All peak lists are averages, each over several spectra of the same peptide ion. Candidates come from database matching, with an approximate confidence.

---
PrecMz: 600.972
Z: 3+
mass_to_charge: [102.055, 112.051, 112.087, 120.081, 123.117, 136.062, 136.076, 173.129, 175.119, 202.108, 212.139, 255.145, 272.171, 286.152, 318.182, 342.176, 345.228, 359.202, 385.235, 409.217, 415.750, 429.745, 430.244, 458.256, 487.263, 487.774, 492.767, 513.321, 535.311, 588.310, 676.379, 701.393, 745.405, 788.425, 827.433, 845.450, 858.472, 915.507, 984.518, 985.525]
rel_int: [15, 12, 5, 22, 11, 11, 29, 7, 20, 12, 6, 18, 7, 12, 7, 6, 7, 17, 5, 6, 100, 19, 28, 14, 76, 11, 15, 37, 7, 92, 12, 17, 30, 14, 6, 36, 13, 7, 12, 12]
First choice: (itraq4)-LSPAYS(ph)LGSLTGASPR, almost certain
Mods: an iTRAQ 4-plex tag on the N-terminus and phosphorylation on S6 | Source protein: Pleckstrin homology-like domain family B member 1 (Phldb1, Q6PDH0) | Position in protein: 540-555 | Taxon: Mus musculus | Stretches of unproven order: L1-S2, P3-A4, S6-L7
Peak annotations: 112.087 -> Imm-R-NH3, 136.076 -> Imm-Y, 175.119 -> y1, 255.145 -> y2-NH3, 272.171 -> y2, 286.152 -> y6-NH3++, 342.176 -> y3-NH3, 345.228 -> b2, 359.202 -> y3, 430.244 -> y4, 487.263 -> y5, 513.321 -> b4, 588.310 -> y6, 676.379 -> b5, 701.393 -> y7, 745.405 -> b6-H3PO4, 788.425 -> y8, 827.433 -> y9-H2O, 845.450 -> y9, 858.472 -> b7-H3PO4, 915.507 -> b8-H3PO4

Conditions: The specimen is from Mus musculus. Fragment ions were generated by HCD.